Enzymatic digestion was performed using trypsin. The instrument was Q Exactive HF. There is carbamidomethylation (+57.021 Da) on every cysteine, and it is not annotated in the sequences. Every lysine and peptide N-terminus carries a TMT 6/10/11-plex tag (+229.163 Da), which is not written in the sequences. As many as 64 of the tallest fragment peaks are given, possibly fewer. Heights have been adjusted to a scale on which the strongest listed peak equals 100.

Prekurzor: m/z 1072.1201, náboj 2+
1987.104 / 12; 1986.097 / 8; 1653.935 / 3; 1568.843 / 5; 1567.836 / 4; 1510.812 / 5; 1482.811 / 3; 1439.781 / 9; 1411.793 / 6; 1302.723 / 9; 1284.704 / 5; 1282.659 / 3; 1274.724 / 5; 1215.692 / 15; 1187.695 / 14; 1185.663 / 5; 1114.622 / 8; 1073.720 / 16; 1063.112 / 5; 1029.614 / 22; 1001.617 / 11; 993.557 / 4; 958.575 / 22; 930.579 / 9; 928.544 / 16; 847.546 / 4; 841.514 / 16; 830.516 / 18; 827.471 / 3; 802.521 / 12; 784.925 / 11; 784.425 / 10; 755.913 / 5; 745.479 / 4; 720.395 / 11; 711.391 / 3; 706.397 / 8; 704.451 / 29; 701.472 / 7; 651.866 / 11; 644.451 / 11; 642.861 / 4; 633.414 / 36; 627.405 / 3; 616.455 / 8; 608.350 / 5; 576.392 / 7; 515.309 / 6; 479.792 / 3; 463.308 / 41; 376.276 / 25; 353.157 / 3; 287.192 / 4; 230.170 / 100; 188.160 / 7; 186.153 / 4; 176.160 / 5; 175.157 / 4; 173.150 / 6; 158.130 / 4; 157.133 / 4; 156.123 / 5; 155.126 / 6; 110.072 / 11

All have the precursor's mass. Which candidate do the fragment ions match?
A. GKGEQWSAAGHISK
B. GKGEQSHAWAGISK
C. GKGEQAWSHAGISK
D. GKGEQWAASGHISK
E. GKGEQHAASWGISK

GKGEQAWSHAGISK, candidate C. Counting the matched b and y ions gives 14 for A, 17 for B, 25 for C, 14 for D and 14 for E.

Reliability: very high, 99%
Explained peaks: 230.170 [cleaved tag] | 463.308 [y2] | 633.414 [y4] | 704.451 [y5] | 376.276 [y1] | 958.575 [b5] | 1029.614 [b6] | 830.516 [b4] | 841.514 [y6] | 928.544 [y7] | 1215.692 [b7] | 1187.695 [a7] | 802.521 [a4] | 651.866 [b8^2+] | 720.395 [b9^2+] | 644.451 [b2] | 110.072 [imm H] | 784.925 [b11^2+ 13C] | 1001.617 [a6] | 784.425 [b11^2+] | 1302.723 [b8] | 1439.781 [b9] | 930.579 [a5] | 1114.622 [y8] | 616.455 [a2] | 576.392 [y3] | 701.472 [b3] | 1411.793 [a9] | 755.913 [b10^2+] | 608.350 [b7^2+] | 1063.112 [parent-H2O^2+] | 1274.724 [a8] | 1185.663 [y9] | 1568.843 [b11 13C] | 1510.812 [b10] | 1284.704 [b8-H2O] | 287.192 [b1] | 1567.836 [b11] | 642.861 [b8-H2O^2+] | 353.157 [internal SHAG] | 711.391 [b9-H2O^2+]